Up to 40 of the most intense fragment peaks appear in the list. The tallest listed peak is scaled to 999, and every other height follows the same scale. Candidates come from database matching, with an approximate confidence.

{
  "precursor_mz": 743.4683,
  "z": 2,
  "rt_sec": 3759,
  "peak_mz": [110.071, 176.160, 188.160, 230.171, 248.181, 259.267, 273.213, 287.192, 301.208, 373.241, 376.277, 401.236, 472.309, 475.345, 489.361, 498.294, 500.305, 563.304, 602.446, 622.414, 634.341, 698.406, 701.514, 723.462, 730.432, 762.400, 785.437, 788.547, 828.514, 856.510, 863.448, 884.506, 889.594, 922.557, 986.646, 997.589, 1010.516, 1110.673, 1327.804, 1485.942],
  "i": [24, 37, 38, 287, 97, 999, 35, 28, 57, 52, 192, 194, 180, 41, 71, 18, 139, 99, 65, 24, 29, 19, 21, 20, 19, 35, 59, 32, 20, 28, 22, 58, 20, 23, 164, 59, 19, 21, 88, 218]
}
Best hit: [TMT6plex]-GNVPTSVLLK[TMT6plex] (probable)
Chemical formula: C62[13C]8H122N14[15N]2O18
Calculated monoisotopic mass: 1484.9332 Da
Precursor error: -7.5 ppm
Intensity explained: 53%
Protein match: Probable phosphate butyryltransferase (yqiS, P54530)
Position in protein: 94-103
Protein's organism: Bacillus subtilis
Precursor neutral mass: 1484.922 Da
Residues the ladder does not order: none
Fragment ions: 230.171 is tag ion, 287.192 is b1, 373.241 is a2, 376.277 is y1, 401.236 is b2, 472.309 is a3, 489.361 is y2, 498.294 is internal PTSVL, 500.305 is b3, 602.446 is y3, 698.406 is b5, 701.514 is y4, 785.437 is b6, 788.547 is y5, 856.510 is a7, 884.506 is b7, 889.594 is y6, 986.646 is y7, 997.589 is b8, 1110.673 is b9, 1485.942 is parent
Likely interfering peptide: [TMT6plex]-AFDAQTFVK[TMT6plex], charge 2, m/z 742.93; its peaks: 475.345 is y2, 563.304 is b3, 622.414 is y3, 634.341 is b4, 723.462 is y4, 762.400 is b5, 863.448 is b6, 922.557 is y6, 1010.516 is b7

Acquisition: The analysed material came from Bacillus subtilis PY79. Sample details: strain: PY79; material: mature spores; extract: high pH reversed-phase peptide fraction; fraction: 6. Protease: trypsin. Instrument = Orbitrap Fusion.